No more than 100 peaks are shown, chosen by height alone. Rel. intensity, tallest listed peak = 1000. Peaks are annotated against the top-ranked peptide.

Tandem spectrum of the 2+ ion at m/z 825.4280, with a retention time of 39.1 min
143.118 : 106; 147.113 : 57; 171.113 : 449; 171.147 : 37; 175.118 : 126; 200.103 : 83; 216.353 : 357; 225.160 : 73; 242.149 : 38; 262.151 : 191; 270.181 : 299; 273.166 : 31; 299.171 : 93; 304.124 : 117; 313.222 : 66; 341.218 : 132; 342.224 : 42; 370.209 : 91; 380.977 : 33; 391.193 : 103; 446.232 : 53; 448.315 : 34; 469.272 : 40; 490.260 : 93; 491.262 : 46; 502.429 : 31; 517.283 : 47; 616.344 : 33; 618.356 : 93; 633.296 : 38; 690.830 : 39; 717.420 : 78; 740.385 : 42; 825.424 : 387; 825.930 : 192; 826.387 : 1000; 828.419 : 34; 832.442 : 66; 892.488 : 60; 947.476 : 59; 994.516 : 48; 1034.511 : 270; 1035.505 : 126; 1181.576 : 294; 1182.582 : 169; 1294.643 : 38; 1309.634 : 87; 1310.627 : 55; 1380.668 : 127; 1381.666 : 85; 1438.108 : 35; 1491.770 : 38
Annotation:
m/z 175.118: y(1)
m/z 262.151: y(2)
m/z 391.193: y(3)
m/z 490.260: y(4)
m/z 618.356: y(5)
m/z 717.420: y(6)
m/z 832.442: y(7)
m/z 947.476: y(8)
m/z 1034.511: y(9)
m/z 1181.576: y(10)
m/z 1309.634: y(11)
m/z 1380.668: y(12)
m/z 171.113: b(2)
m/z 270.181: b(3)
m/z 341.218: b(4)
m/z 469.272: b(5)
m/z 616.344: b(6)
m/z 143.118: a(2)
m/z 313.222: a(4)
m/z 825.424: p++
m/z 200.103: int AQ
m/z 242.149: int AVA
m/z 299.171: int VAQ
m/z 370.209: int AVAQ
m/z 342.224: b(4) isotope
m/z 491.262: y(4) isotope
m/z 825.930: p++ isotope
m/z 1182.582: y(10) isotope
m/z 1310.627: y(11) isotope
m/z 1381.666: y(12) isotope
Best match: VAVAQFSDDVKVESR (confidence 99%)
Modifications: none
Chemical formula: C71H116N20O25
Error: -0.4 ppm
Intensity explained: 63%
Protein match: Collagen alpha-3(VI) chain (COL6A3, E1BB91)
Residues: 874-888
Organism: Bos taurus
Observed mass: 1648.841 Da

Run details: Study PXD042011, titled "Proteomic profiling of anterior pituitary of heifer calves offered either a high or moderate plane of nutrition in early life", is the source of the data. The sample under study is from Bos taurus. Sample conditions: material: anterior pituitary; time: 21 weeks of age. Enzyme: trypsin. MS/MS on Q Exactive HF, fragmentation by HCD.